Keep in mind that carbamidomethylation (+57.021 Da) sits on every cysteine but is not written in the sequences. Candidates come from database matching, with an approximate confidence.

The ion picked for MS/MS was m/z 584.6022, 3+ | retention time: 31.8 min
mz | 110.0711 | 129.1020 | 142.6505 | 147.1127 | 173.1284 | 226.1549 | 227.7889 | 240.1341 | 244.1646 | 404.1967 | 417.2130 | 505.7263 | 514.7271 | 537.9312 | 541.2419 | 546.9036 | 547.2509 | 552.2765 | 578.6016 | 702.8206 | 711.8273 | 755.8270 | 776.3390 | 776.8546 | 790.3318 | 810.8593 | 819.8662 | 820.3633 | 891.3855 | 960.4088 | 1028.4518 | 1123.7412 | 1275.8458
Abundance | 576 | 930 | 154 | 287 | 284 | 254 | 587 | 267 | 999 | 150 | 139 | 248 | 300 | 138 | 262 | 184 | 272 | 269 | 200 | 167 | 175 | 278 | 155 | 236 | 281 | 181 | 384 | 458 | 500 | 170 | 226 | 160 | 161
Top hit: LSEKEHHTEQECPK
ID confidence: confident, 99%
Modified residues: only the fixed ones
Theoretical neutral mass: 1750.7944 Da
Precursor mass error: -5.5 ppm
Explained intensity: 67%
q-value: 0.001
From protein: TNF receptor-associated factor 2 (Traf2, P39429)
Organism: Mus musculus
Matched peaks: y2 (244.1646), y1-H2O (129.1020), imm. H (110.0711), y7 (891.3855), y13++ isotope (820.3633), y13++ (819.8662), y8++ (514.7271), y1 (147.1127), a2 (173.1284), y6 (790.3318), y2-H2O (226.1549), y8-H2O++ (505.7263), y8 (1028.4518), parent-H2O+++ (578.6016), y13-H2O++ (810.8593), y11++ (711.8273), y11-H2O++ (702.8206), y12++ (776.3390), y3 (404.1967)

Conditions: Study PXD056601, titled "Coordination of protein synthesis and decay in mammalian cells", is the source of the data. Species: Mus musculus. Digested with trypsin. Instrument: Orbitrap Exploris 480 (fragmentation by HCD).